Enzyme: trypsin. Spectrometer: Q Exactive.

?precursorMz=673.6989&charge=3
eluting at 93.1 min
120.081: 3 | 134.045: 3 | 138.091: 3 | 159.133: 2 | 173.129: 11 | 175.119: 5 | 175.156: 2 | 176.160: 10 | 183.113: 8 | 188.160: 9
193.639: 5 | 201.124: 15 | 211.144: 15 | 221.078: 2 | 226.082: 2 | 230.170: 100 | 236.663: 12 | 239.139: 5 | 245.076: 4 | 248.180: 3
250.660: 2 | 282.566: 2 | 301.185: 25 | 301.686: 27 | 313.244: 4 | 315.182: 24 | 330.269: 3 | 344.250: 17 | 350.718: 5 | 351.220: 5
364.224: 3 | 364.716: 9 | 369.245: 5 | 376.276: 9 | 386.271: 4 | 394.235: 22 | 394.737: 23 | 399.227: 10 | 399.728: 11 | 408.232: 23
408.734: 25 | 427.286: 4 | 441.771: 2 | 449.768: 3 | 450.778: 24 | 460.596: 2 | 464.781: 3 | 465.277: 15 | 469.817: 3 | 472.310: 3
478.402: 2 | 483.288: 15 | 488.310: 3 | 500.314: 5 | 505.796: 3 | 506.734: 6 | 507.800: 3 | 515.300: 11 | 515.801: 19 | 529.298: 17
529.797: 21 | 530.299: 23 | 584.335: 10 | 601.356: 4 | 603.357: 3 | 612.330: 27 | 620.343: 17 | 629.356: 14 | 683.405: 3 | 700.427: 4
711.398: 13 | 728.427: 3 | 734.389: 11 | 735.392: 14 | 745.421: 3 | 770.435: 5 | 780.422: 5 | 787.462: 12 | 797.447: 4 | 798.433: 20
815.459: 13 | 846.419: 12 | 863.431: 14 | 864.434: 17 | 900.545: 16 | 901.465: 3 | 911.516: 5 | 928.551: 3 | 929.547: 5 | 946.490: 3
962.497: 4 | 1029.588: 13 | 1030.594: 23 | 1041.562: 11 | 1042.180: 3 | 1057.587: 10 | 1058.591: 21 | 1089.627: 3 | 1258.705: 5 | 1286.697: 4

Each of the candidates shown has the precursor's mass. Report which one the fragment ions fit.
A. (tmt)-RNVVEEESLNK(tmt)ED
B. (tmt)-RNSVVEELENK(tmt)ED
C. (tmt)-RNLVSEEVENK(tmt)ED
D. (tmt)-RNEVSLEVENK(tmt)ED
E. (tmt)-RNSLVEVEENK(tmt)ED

Answer: D
Matched b and y ions stand at 7 for A, 8 for B, 13 for C, 18 for D and 12 for E.

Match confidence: confident
Interpreted peaks: y1 (134.045), b1²⁺ (193.639), intact tag (230.170), y2-H2O (245.076), b2²⁺ (250.660), b3²⁺ (315.182), b4²⁺ (364.716), b1 (386.271), b5-H2O²⁺ (399.227), b5²⁺ (408.232), b2-NH3 (483.288), b2 (500.314), b7²⁺ (529.298), b7²⁺ M+1 (529.797), b7²⁺ M+2 (530.299), a3 (601.356), b3-NH3 (612.330), y3 (620.343), b3 (629.356), a4 (700.427), b4-NH3 (711.398), b4 (728.427), y4 (734.389), a5 (787.462), b5-H2O (797.447), b5-NH3 (798.433), b5 (815.459), y5 (863.431), a6 (900.545), b6-NH3 (911.516), b6 (928.551), y6 (962.497), a7 (1029.588), b7 (1057.587)